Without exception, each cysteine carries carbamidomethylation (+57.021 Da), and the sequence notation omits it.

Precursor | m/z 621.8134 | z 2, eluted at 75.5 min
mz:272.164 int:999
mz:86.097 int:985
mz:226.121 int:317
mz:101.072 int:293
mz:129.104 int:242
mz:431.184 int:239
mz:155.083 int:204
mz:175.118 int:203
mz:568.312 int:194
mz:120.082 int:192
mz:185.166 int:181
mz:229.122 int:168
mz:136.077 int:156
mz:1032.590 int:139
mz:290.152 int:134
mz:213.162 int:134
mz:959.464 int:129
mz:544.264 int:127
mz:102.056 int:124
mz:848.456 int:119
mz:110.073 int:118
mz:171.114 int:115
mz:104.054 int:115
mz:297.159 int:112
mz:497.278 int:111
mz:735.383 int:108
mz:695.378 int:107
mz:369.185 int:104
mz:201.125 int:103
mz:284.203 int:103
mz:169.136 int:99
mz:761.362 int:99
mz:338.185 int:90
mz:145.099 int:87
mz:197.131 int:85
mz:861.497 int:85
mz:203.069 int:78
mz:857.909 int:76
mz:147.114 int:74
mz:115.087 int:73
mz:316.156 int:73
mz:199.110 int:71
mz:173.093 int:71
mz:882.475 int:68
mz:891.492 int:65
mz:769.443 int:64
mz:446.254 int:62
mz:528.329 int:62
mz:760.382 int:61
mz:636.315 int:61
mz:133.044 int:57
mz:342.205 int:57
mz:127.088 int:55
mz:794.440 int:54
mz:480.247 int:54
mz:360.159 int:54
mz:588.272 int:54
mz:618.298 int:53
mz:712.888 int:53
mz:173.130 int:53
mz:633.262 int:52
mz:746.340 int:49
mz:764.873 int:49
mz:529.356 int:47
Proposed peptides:
* SDIDLMAPQPGV: 0.99
PTMs: none | Molecular formula: C53H87N13O19S | Calculated mass: 1241.5962 Da | Precursor mass error: +12.9 ppm | Explained intensity: 40% | Backbone bonds with an ion: 7 of 11 | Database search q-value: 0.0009 | Protein match: Mitochondrial import receptor subunit TOM6 homolog (TOMM6, Q96B49) | Residues: 63-74 | Species: Homo sapiens | Termini: one end was not made by the enzyme
Identified fragments: {"immonium L/I": 86.10, "immonium Q": 101.07, "immonium M": 104.05, "b2": 203.07, "y3": 272.16, "int(APQ)": 297.16, "b3": 316.16, "int(IDL)": 342.21, "b4": 431.18, "y5-NH3": 480.25, "y5": 497.28, "b5": 544.26, "y6": 568.31, "b7": 746.34}

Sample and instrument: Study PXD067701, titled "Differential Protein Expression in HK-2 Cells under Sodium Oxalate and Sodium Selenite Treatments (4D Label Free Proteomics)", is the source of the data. Material from Homo sapiens was analysed. The sample: strain: HK-2; material: cells. The digestion used trypsin. The spectra come from Q Exactive, and fragmentation was by HCD.